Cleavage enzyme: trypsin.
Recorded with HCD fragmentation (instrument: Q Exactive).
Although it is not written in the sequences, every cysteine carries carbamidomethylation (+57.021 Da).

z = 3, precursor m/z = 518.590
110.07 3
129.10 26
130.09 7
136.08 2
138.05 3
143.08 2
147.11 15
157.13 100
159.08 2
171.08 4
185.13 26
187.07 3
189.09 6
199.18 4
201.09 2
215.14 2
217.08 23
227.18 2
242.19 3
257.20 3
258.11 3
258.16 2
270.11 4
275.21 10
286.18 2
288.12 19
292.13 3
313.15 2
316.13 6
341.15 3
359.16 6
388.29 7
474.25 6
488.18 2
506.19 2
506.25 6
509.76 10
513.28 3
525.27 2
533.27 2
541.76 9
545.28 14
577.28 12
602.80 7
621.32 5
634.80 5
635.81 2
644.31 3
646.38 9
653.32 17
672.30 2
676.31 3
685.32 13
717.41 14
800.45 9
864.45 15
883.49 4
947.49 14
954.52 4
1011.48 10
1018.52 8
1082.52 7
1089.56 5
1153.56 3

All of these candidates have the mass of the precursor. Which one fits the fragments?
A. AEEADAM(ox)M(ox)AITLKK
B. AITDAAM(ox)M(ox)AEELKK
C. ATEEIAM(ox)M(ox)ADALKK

The answer is B.

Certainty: 0.99
Annotated peaks: 129.10 -> y1-H2O, 130.09 -> y1-NH3, 143.08 -> internal AA, 147.11 -> y1, 157.13 -> a2, 159.08 -> internal DA-CO, 185.13 -> b2, 187.07 -> internal DA, 189.09 -> internal TD-CO, 201.09 -> internal AE, 215.14 -> internal IT, 217.08 -> internal TD, 242.19 -> internal LK, 257.20 -> y2-H2O, 258.11 -> internal DAA, 270.11 -> internal TDA-H2O, 275.21 -> y2, 286.18 -> b3, 288.12 -> internal TDA, 359.16 -> internal TDAA, 388.29 -> y3, 474.25 -> y8-CH4SO^2, 506.25 -> y8^2, 509.76 -> y9-CH4SO^2, 525.27 -> b6-H2O, 541.76 -> y9^2, 545.28 -> y10-CH4SO^2, 577.28 -> y10^2, 602.80 -> y11-CH4SO^2, 634.80 -> y11^2, 646.38 -> y5, 653.32 -> y12-CH4SO^2, 672.30 -> b7-H2O, 676.31 -> y12-H2O^2, 685.32 -> y12^2, 717.41 -> y6, 800.45 -> y7-CH4SO, 864.45 -> y7, 947.49 -> y8-CH4SO, 1011.48 -> y8, 1018.52 -> y9-CH4SO, 1082.52 -> y9, 1089.56 -> y10-CH4SO, 1153.56 -> y10